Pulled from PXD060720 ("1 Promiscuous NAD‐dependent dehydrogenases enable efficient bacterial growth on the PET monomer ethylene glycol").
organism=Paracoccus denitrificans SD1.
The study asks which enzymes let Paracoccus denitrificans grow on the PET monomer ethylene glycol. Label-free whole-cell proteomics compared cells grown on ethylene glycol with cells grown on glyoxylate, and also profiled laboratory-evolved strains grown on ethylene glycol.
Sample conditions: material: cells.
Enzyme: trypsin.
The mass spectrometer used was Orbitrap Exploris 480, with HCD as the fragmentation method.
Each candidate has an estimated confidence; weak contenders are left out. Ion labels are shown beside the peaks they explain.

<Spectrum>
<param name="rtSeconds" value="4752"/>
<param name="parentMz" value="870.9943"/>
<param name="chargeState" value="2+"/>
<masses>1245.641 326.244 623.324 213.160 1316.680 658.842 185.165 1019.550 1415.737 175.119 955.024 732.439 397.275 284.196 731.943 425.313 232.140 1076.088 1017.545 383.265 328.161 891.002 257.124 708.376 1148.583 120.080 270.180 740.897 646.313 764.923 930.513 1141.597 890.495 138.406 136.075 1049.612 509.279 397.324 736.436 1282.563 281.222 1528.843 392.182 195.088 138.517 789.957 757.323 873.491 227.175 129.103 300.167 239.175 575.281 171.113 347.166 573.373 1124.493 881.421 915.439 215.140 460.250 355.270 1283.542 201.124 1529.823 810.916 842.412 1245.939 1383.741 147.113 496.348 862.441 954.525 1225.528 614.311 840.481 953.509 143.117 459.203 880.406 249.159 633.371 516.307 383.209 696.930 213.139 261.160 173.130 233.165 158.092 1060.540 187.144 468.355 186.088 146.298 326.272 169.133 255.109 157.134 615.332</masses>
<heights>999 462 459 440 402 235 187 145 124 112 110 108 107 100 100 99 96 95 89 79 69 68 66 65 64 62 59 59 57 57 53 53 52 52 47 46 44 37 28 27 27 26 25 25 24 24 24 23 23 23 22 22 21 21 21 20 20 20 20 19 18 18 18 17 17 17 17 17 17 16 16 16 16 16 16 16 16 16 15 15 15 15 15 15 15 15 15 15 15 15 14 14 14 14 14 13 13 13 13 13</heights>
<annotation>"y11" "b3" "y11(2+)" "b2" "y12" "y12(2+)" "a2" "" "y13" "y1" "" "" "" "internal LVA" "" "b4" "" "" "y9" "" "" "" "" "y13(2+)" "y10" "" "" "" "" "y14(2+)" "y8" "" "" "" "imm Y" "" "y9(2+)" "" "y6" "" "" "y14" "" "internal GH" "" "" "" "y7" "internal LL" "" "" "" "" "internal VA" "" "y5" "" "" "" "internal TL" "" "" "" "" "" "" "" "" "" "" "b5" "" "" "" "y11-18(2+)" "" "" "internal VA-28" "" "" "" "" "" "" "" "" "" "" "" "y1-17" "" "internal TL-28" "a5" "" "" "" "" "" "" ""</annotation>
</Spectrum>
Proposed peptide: VLLVAPMSGHYATLLR
P(correct): 99%
Intensity explained: 65%
Bond coverage: 11 of 15
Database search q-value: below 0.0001
Source protein: Polyhydroxyalkanoate depolymerase, intracellular (Pden_0957, A1B0M4)
Protein's organism: Paracoccus denitrificans
Neutral mass: 1739.974 Da